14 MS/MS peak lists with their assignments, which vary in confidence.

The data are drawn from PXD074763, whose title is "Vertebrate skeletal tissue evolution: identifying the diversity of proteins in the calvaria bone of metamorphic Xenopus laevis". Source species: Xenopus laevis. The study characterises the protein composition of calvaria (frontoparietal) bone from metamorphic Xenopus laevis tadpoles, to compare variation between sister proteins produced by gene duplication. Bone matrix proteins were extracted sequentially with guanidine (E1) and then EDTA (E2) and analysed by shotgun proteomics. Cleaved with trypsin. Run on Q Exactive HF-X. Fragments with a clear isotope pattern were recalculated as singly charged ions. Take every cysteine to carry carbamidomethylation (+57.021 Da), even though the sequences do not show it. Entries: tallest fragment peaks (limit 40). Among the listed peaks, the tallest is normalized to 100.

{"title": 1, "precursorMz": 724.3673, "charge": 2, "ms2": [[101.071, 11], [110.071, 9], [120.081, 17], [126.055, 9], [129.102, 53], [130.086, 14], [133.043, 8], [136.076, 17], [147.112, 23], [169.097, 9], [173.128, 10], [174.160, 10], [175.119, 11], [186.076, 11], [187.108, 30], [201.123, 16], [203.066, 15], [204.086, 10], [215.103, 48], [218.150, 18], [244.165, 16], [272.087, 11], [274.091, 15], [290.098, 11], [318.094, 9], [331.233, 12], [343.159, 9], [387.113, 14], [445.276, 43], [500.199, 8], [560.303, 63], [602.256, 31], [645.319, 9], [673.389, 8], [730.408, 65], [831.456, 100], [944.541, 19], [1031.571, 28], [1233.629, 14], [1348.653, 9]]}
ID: VDSDSLTGLN[Deamidated]NLAK
Confidence in the match: 90%
Other candidates: VDSDSLTGLNN[Deamidated]LAK 5%
The doubt is over which residue is modified.
Monoisotopic mass: 1446.7202 Da | Precursor error: -0.1 ppm | Cleavages seen: 12 of 13 | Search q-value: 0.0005 | Taxon: Xenopus laevis | Measured neutral mass: 1446.720 Da | Residues whose order the peaks leave open: S3-D4
Peak labels (best match): 831.456: y_8, 730.408: y_7, 560.303: y_5, 129.102: y_1-H2O, 215.103: b_2, 445.276: y_4, 187.108: a_2, 1031.571: y_10, 147.112: y_1, 944.541: y_9, 218.150: y_2, 201.123: y_2-NH3, 203.066: DS internal, 130.086: y_1-NH3, 1233.629: y_12, 331.233: y_3, 290.098: SDS internal, 272.087: SDS-H2O internal, 343.159: LN[Deamidated]N internal, 1348.653: y_13, 318.094: DSD internal, 673.389: y_6

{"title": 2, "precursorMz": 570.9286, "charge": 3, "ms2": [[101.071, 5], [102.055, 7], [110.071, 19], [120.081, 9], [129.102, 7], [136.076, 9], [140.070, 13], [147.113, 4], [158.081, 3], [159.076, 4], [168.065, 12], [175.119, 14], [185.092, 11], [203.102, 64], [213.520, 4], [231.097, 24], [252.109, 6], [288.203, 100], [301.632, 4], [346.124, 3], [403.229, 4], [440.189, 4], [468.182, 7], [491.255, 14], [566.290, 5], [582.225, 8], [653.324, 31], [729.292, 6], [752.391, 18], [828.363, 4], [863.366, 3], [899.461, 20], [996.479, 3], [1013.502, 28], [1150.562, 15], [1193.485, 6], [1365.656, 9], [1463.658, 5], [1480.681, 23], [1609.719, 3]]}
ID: TEN[Deamidated]GGTHNFVSYDIR
Confidence in the match: 99%
Other candidates: n/a
Monoisotopic mass: 1709.7645 Da | Precursor error: -0.3 ppm | Cleavages seen: 12 of 14 | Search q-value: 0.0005 | Taxon: Xenopus laevis | Measured neutral mass: 1709.764 Da | Residues whose order the peaks leave open: G4-T6
Peak labels: 288.203: y_2, 203.102: a_2, 653.324: y_5, 1013.502: y_8, 231.097: b_2, 1480.681: y_13, 899.461: y_7, 110.071: Imm-H, 752.391: y_6, 1150.562: y_9, 175.119: y_1, 120.081: Imm-F, 136.076: Imm-Y, 1365.656: y_12, 102.055: Imm-E, 252.109: HN internal, 566.290: y_4, 1463.658: y_13-NH3, 159.076: GT internal, 403.229: y_3, 1609.719: y_14, 346.124: b_3, 996.479: y_8-NH3

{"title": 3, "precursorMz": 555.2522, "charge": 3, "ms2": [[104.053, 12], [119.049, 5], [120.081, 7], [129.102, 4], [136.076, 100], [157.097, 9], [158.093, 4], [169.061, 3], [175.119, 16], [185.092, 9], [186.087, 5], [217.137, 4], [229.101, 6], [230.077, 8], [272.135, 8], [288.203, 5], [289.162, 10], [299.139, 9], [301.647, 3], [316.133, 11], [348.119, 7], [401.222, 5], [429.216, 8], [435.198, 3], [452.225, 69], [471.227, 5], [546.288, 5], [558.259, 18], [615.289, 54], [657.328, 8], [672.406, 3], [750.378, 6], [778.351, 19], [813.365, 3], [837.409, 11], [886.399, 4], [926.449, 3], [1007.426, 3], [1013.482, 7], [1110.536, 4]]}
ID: SPMIEVN[Deamidated]NYYYNR
Confidence in the match: 55%
Other candidates: SPMIEVNN[Deamidated]YYYNR 45%
The doubt is over which residue is modified.
Measured neutral mass: 1662.735 Da
Peak labels (best match): 136.076: Imm-Y, 452.225: y_3, 615.289: y_4, 778.351: y_5, 558.259: b_5, 175.119: y_1, 104.053: Imm-M, 316.133: b_3, 289.162: y_2, 157.097: a_2, 185.092: b_2, 230.077: N[Deamidated]N internal, 272.135: y_2-NH3, 429.216: b_4, 657.328: b_6, 229.101: PM internal, 401.222: a_4, 471.227: PMIE internal, 158.093: y_1-NH3, 886.399: b_8, 1007.426: y_7, 435.198: y_3-NH3

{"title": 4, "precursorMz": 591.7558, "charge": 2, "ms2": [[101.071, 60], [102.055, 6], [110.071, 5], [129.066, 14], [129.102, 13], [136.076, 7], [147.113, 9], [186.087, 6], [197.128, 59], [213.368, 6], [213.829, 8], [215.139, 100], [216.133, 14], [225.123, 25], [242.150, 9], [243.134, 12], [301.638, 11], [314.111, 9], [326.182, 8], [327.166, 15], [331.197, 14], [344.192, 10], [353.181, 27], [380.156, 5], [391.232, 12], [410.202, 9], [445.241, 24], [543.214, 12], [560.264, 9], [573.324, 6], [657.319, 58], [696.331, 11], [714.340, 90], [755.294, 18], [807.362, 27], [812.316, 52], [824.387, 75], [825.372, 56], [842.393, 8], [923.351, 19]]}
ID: EIQGPDTQS[Phospho]K
Confidence in the match: 99%
Other candidates: n/a
Monoisotopic mass: 1181.4965 Da | Precursor error: +0.4 ppm | Cleavages seen: 6 of 9 | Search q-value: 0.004 | Measured neutral mass: 1181.497 Da | Residues whose order the peaks leave open: E1-I2, P5-D6, T7-Q8
Peak labels: 215.139: a_2, 714.340: y_7-H3PO4, 101.071: Imm-Q, 657.319: y_6-H3PO4, 812.316: y_7, 353.181: b_3-H2O, 225.123: b_2-H2O, 445.241: y_4-H3PO4, 923.351: y_8-NH3, 755.294: y_6, 216.133: y_2-H3PO4, 129.102: y_1-H2O, 243.134: b_2, 543.214: y_4, 344.192: y_3-H3PO4, 560.264: y_5-H3PO4, 147.113: y_1, 242.150: IQ internal, 410.202: b_4-H2O, 314.111: y_2, 842.393: y_8-H3PO4, 102.055: a_1, 186.087: QG internal

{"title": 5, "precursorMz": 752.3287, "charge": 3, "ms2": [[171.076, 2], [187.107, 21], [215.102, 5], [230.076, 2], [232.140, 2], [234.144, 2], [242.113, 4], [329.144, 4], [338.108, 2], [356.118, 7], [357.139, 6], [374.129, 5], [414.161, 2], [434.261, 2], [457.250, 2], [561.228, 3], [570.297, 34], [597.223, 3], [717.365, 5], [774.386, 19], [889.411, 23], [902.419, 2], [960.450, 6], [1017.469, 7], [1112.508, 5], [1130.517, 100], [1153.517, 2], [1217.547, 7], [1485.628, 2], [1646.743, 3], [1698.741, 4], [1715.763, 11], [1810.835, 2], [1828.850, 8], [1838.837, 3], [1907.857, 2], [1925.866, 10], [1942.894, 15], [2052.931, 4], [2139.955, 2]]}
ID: DVNLS[Phospho]NEHLNHSDEHSLSK
Confidence in the match: 95%
Other candidates: n/a
Monoisotopic mass: 2253.9652 Da | Precursor error: -0.4 ppm | Cleavages seen: 8 of 18 | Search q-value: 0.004 | Measured neutral mass: 2253.964 Da | Residues whose order the peaks leave open: L4-S5, N6-L9, N10-H11, S12-H15, S16-L17, S18-K19
Peak labels: 187.107: a_2, 1942.894: y_17-H3PO4, 1715.763: y_15-H3PO4, 1828.850: y_16-H3PO4, 215.102: b_2, 329.144: b_3, 1646.743: y_14, 902.419: y_8, 1153.517: y_10, 234.144: y_2, 2139.955: y_18, 434.261: y_4

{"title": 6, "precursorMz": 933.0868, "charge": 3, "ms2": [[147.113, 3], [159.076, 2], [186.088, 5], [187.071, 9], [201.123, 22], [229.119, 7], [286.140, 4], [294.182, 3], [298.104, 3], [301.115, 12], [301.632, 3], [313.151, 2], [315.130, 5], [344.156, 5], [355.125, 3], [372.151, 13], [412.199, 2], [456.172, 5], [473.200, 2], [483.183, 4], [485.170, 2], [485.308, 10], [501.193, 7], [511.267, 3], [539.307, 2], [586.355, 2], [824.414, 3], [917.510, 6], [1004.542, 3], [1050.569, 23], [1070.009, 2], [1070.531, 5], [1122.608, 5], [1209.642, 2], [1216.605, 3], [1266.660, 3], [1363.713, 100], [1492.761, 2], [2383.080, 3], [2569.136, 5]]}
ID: DLGEDEFDDFSHTGLDSPSFTPIQK
Confidence in the match: 90%
Other candidates: n/a
Monoisotopic mass: 2796.2402 Da | Precursor error: -0.6 ppm | Cleavages seen: 9 of 24 | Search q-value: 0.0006 | Measured neutral mass: 2796.239 Da | Peptide ends: one end was not made by the enzyme | Residues whose order the peaks leave open: D1-L2, D5-E6, F7-D16, P18-F20, P22-Q24
Peak labels: 201.123: a_2, 485.308: y_4, 229.119: b_2, 917.510: y_8, 2569.136: y_23, 286.140: b_3, 2383.080: y_21, 1004.542: y_9, 147.113: y_1, 1070.009: y_19²⁺, 586.355: y_5

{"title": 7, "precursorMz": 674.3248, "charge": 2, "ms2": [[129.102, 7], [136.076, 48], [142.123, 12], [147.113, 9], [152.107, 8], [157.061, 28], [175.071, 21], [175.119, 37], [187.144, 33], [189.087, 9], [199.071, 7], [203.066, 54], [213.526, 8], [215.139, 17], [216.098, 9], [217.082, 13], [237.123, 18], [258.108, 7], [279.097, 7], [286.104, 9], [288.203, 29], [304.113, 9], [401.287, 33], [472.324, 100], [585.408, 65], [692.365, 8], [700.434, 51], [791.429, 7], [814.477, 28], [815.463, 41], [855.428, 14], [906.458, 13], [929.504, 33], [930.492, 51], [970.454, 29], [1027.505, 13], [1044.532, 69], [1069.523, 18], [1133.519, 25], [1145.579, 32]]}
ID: SDTNDN[Deamidated]DIALLR
Confidence in the match: 95%
Other candidates: n/a
Monoisotopic mass: 1346.6314 Da | Precursor error: +2.7 ppm | Cleavages seen: 10 of 11 | Measured neutral mass: 1346.635 Da | Residues whose order the peaks leave open: S1-D2
Peak labels: 472.324: y_4, 1044.532: y_9, 585.408: y_5, 203.066: b_2, 700.434: y_6, 930.492: y_8, 815.463: y_7, 175.119: y_1, 401.287: y_3, 1145.579: y_10, 288.203: y_2, 175.071: a_2, 217.082: DT internal, 1027.505: y_9-NH3, 216.098: TN internal, 286.104: b_3-H2O, 189.087: DT-CO internal, 304.113: b_3, 199.071: DT-H2O internal

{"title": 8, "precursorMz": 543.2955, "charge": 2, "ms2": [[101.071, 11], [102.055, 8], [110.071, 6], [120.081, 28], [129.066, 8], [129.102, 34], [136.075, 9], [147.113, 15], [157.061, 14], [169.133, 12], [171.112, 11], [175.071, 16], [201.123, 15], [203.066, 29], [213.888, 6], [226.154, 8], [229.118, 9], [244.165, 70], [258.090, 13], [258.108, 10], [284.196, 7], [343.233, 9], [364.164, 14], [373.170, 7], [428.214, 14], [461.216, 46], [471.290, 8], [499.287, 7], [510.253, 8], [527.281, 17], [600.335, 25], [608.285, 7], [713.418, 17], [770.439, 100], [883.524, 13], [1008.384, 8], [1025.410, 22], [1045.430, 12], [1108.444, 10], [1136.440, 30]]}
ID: SDIGLEQVPK
Confidence in the match: 99%
Other candidates: n/a
Monoisotopic mass: 1084.5764 Da | Precursor error: +0.0 ppm | Cleavages seen: 8 of 9 | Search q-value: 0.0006 | Measured neutral mass: 1084.576 Da | Peptide ends: one end was not made by the enzyme | Residues whose order the peaks leave open: S1-D2
Peak labels: 770.439: y_7, 244.165: y_2, 129.102: y_1-H2O, 203.066: b_2, 600.335: y_5, 713.418: y_6, 175.071: a_2, 201.123: DI-CO internal, 147.113: y_1, 428.214: GLEQ internal, 883.524: y_8, 101.071: Imm-Q, 171.112: IG internal, 258.108: EQ internal, 229.118: DI internal, 343.233: y_3, 471.290: y_4, 226.154: y_2-H2O, 102.055: Imm-E, 284.196: IGL internal, 373.170: b_4

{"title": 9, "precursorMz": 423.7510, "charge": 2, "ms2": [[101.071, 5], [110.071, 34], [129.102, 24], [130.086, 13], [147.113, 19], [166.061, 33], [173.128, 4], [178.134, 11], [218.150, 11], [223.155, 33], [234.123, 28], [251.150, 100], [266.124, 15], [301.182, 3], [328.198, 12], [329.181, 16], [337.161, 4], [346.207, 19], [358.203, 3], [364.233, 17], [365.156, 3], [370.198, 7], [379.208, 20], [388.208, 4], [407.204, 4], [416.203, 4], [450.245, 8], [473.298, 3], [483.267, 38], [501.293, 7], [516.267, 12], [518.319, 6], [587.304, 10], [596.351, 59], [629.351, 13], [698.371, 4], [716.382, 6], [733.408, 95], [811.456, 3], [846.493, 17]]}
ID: LHLHQAK
Confidence in the match: 99%
Other candidates: n/a
Monoisotopic mass: 845.4872 Da | Precursor error: +0.3 ppm | Cleavages seen: 6 of 6 | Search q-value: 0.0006 | Measured neutral mass: 845.487 Da | Peptide ends: one end was not made by the enzyme | Residues whose order the peaks leave open: none
Peak labels: 251.150: b_2, 733.408: y_6, 596.351: y_5, 483.267: y_4, 110.071: Imm-H, 223.155: a_2, 129.102: y_1-H2O, 379.208: LHQ internal, 346.207: y_3, 147.113: y_1, 846.493: p, 364.233: b_3, 329.181: y_3-NH3, 266.124: HQ internal, 130.086: y_1-NH3, 629.351: b_5, 328.198: y_3-H2O, 516.267: HLHQ internal, 218.150: y_2, 450.245: LHQA internal, 501.293: b_4, 716.382: y_6-NH3, 101.071: Imm-Q, 337.161: HQA internal, 388.208: HLH internal, 473.298: a_4

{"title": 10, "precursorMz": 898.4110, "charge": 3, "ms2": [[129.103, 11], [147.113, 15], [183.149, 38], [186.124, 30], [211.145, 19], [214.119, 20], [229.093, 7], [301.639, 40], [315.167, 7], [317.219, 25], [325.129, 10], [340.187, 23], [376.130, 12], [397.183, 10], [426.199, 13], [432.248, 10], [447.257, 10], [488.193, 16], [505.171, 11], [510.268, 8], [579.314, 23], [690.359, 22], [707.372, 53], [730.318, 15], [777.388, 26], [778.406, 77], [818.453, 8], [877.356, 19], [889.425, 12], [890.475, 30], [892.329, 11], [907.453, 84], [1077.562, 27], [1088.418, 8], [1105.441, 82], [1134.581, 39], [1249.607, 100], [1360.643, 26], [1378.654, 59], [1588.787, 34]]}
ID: NVNCIEM[Oxidation]GGNPLEN[Deamidated]GGIEAGAFDGLK
Confidence in the match: 99%
Other candidates: n/a
Monoisotopic mass: 2692.2109 Da | Precursor error: +0.1 ppm | Cleavages seen: 16 of 25 | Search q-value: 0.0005 | Measured neutral mass: 2692.211 Da | Residues whose order the peaks leave open: N1-V2, N3-C4, I5-E6, G8-N10, P11-L12, G16-I17, G20-A21, G24-L25
Peak labels: 1249.607: y_13, 907.453: y_9, 1105.441: b_10, 778.406: y_8, 1378.654: y_14, 707.372: y_7, 1134.581: y_12, 183.149: PL-CO internal, 1588.787: y_16, 186.124: a_2, 1077.562: y_11, 1360.643: y_14-H2O, 317.219: y_3, 340.187: PLE internal, 579.314: y_5, 214.119: b_2, 877.356: b_7, 211.145: PL internal, 488.193: b_4, 730.318: b_6, 147.113: y_1, 376.130: M[Oxidation]GGN internal, 129.103: y_1-H2O, 432.248: y_4, 1088.418: b_10-NH3, 229.093: GGN internal

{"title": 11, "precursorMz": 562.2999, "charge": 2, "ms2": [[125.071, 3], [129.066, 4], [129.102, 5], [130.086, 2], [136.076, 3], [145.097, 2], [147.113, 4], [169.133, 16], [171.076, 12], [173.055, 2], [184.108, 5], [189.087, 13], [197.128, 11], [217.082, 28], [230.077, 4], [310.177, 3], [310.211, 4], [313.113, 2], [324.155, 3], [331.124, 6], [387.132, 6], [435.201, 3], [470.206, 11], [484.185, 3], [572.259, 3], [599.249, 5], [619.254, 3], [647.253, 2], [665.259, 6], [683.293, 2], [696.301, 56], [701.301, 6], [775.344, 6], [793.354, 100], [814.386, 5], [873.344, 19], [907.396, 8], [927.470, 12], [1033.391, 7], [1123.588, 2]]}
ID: PVLIEHCQK
Confidence in the match: 99%
Other candidates: n/a
Monoisotopic mass: 1122.5856 Da | Precursor error: -0.3 ppm | Cleavages seen: 6 of 8 | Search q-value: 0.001 | Measured neutral mass: 1122.585 Da | Residues whose order the peaks leave open: P1-V2, C7-Q8
Peak labels: 169.133: a_2, 927.470: y_7, 197.128: b_2, 701.301: y_5, 814.386: y_6, 129.102: y_1-H2O, 147.113: y_1, 310.211: b_3, 435.201: y_3, 572.259: y_4, 1123.588: p, 130.086: y_1-NH3, 683.293: y_5-H2O

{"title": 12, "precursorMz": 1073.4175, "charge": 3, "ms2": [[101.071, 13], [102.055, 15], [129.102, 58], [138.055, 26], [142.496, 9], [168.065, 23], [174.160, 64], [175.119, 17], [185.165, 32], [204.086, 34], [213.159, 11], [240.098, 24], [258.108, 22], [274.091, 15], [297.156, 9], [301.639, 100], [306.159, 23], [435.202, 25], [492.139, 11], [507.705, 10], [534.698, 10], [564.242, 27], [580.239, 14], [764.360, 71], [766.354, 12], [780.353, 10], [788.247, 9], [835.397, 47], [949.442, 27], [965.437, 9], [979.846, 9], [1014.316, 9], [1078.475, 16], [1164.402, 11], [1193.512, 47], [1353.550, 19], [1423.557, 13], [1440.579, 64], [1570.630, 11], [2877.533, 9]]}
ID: LVM[Oxidation]DDNDDDNEVEQESCDENASLEEMR selected as M+1
Confidence in the match: 80%
Other candidates: something else 20%
Measured neutral mass: 3217.231 Da (M+1 peak)
Peak labels: 764.360: y_6, 1440.579: y_12, 835.397: y_7, 1193.512: y_10, 185.165: a_2, 949.442: y_8, 564.242: y_4, 435.202: y_3, 240.098: EQ-H2O internal, 306.159: y_2, 258.108: EQ internal, 1353.550: y_11, 175.119: y_1, 1078.475: y_9, 102.055: Imm-E, 1423.557: y_12-NH3, 101.071: Imm-Q, 492.139: M[Oxidation]DDN internal, 213.159: b_2

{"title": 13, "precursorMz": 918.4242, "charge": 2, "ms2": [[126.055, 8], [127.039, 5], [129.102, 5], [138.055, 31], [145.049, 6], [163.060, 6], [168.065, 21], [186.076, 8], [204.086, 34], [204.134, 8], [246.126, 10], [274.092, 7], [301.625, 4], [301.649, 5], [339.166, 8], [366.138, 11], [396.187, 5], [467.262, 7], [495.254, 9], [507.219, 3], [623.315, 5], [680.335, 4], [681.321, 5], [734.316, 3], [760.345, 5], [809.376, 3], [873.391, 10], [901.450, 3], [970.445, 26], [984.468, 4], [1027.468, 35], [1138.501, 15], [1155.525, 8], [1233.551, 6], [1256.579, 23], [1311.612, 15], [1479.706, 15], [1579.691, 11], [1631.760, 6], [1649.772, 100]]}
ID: GEP[Oxidation]GPAGVQGPP[Oxidation]GPSGEEGK
Confidence in the match: 40%
Other candidates: something else 60%
Measured neutral mass: 1834.834 Da
Peak labels: 1649.772: y_18, 1027.468: y_11, 970.445: y_10, 1479.706: y_16, 1311.612: y_14, 1138.501: y_12-NH3, 873.391: y_9, 495.254: P[Oxidation]GPAGV internal, 339.166: P[Oxidation]GPA internal, 1155.525: y_12, 204.134: y_2, 1631.760: y_18-H2O, 129.102: y_1-H2O, 681.321: b_8, 396.187: QGPP[Oxidation] internal, 760.345: y_8, 809.376: b_9, 507.219: b_6-H2O

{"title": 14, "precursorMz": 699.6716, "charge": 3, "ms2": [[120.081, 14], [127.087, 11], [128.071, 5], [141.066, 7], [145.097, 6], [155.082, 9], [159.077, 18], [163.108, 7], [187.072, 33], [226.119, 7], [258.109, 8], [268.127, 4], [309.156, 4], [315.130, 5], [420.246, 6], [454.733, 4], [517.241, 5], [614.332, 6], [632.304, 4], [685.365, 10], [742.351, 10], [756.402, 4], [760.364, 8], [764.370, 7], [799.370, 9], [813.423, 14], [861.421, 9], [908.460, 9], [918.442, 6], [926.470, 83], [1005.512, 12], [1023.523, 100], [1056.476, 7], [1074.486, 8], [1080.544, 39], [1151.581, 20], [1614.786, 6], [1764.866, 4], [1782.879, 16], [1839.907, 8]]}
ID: not identified
Measured neutral mass: 2095.993 Da